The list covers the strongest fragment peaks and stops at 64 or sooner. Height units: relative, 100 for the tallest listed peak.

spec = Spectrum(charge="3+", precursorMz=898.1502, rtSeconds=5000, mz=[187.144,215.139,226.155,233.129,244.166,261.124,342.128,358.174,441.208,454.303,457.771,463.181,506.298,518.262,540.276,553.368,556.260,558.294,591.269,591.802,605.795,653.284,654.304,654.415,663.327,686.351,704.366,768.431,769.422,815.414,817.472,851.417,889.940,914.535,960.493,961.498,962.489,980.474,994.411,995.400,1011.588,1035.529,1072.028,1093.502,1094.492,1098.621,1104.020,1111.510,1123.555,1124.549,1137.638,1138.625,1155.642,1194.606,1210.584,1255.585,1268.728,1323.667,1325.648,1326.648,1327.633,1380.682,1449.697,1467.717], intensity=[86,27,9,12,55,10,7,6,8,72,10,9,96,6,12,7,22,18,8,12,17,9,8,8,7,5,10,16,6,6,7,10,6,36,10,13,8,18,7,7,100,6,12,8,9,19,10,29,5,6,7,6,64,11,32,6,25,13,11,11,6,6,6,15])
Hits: {"TIPYSDKLFEMVLGSPPYTVPLPK": "near certain, 99%"}
Formula: C128H198N26O35S
Precursor error: +2.0 ppm
Cleavages seen: 12 of 23
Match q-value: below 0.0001
Protein match: MICOS complex subunit MIC60 (IMMT, F1MXX0)
Precursor neutral mass: 2691.429 Da
Stretches of unproven order: T1-I2, P3-E10, P17-Y18, P21-L22, P23-K24
Assigned peaks:
  187.144 a2+
  215.139 b2+
  226.155 y2-H2O+
  233.129 internal-PY-CO
  244.166 y2+
  261.124 internal-PY
  358.174 internal-PPY
  454.303 y4+
  457.771 y8++
  463.181 internal-PYSD
  506.298 y9++
  553.368 y5+
  558.294 internal-PPYTV
  654.415 y6+
  663.327 b11++
  704.366 internal-PYSDKL
  914.535 y8+
  1011.588 y9+
  1098.621 y10+
  1137.638 y11-H2O+
  1138.625 y11-NH3+
  1155.642 y11+
  1194.606 b10+
  1268.728 y12+
  1325.648 b11+
  1326.648 b11+ iso1

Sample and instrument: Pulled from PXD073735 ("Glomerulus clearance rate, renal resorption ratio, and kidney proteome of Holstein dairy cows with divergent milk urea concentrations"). Material from Bos taurus was analysed. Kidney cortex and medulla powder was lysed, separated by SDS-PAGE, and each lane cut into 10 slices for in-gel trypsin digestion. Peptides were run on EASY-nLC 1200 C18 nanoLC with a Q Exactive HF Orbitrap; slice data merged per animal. Digestion protease: trypsin. Data acquired on Q Exactive HF.